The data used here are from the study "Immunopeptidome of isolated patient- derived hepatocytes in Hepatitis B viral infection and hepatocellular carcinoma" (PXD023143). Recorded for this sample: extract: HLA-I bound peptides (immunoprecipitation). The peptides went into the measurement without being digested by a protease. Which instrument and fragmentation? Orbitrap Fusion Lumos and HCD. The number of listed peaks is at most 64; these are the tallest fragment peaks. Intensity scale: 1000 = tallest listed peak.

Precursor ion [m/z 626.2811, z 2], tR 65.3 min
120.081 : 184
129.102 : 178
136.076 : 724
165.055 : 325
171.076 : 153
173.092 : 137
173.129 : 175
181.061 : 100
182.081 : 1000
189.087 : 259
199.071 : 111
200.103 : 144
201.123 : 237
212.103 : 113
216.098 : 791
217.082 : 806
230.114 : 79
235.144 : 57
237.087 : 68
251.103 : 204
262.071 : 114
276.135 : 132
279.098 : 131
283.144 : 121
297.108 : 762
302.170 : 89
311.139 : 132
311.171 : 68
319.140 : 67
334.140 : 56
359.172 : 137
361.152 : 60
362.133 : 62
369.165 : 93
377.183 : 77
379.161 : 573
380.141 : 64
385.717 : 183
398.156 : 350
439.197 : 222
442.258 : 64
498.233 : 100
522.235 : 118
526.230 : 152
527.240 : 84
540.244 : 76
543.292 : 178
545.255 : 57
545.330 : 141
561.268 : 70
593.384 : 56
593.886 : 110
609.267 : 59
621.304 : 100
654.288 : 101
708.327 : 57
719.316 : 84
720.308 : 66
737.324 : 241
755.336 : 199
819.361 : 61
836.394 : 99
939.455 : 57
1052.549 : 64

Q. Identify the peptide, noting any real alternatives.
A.
1) SQYFQTVTDY - 0.99

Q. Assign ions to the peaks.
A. 182.081 is y1 | 297.108 is y2 | 398.156 is y3 | 216.098 is b2 | 379.161 is b3 | 526.230 is b4 | 654.288 is b5 | 755.336 is b6 | 279.098 is y2-H2O | 199.071 is b2-NH3 | 361.152 is b3-H2O | 362.133 is b3-NH3 | 737.324 is b6-H2O | 836.394 is b7-H2O | 498.233 is a4 | 173.129 is int. TV-CO | 189.087 is int. TD-CO | 201.123 is int. TV | 212.103 is int. QT-H2O | 217.082 is int. TD | 230.114 is int. QT | 276.135 is int. FQ | 283.144 is int. YF-CO | 302.170 is int. TVT | 311.139 is int. YF | 359.172 is int. FQT-H2O | 377.183 is int. FQT | 439.197 is int. QYF | 540.244 is int. YFQT | 120.081 is Imm-F | 136.076 is Imm-Y

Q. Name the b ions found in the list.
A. b2, b3, b4, b5 and b6.

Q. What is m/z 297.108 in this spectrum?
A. Assignment for m/z 297.108: y2, i.e. the last 2 residues (DY), charge 1+.